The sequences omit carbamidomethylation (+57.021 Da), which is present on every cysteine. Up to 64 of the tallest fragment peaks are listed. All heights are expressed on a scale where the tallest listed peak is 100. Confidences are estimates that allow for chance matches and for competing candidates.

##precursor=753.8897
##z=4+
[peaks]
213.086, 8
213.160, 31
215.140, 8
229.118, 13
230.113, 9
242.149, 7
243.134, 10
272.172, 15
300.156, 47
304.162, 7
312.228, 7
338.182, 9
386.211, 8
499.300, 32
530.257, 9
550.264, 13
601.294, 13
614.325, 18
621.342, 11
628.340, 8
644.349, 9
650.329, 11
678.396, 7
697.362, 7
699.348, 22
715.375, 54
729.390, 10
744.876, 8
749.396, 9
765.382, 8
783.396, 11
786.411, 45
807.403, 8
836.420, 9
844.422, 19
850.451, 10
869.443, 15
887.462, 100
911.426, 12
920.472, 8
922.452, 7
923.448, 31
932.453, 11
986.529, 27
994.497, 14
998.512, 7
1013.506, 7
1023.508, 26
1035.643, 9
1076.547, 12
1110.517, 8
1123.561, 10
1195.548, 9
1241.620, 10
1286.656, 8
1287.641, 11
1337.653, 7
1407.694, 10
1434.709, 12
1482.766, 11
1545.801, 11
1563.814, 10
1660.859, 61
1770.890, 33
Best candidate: ALDLGTGSGIQALHASAYATQVTATDLNPR
Assignment confidence: probable
Modified residues: none
Chemical formula: C129H210N38O45
Calculated monoisotopic mass: 3011.5312 Da
Precursor error: -0.5 ppm
Bond coverage: 9 of 29
Source protein: Ribosomal RNA small subunit methyltransferase C (rsmC, A0ABY3Z1P8)
Location: 176-205
Measured neutral mass: 3011.530 Da
Order not shown by the fragments: A1-D3, L4-A17, Y18-Q21, A24-T25, P29-R30
Fragment annotation:
m/z 229.118: internal LD
m/z 230.113: internal TQ
m/z 242.149: internal IQ
m/z 272.172: y2
m/z 300.156: b3
m/z 386.211: y3
m/z 499.300: y4
m/z 614.325: y5
m/z 749.396: p-18^4+
m/z 786.411: y7
m/z 869.443: y8-18
m/z 887.462: y8
m/z 986.529: y9
m/z 1545.801: b17-18
m/z 1563.814: b17

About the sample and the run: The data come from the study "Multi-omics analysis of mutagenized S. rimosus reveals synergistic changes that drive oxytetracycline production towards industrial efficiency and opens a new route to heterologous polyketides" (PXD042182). Sample source (organism): Streptomyces rimosus subsp. rimosus. The sample: material: cells. Protease used: trypsin. Data acquired on Q Exactive HF. Processing: isotope clusters collapsed and converted to charge 1; other peaks left as measured.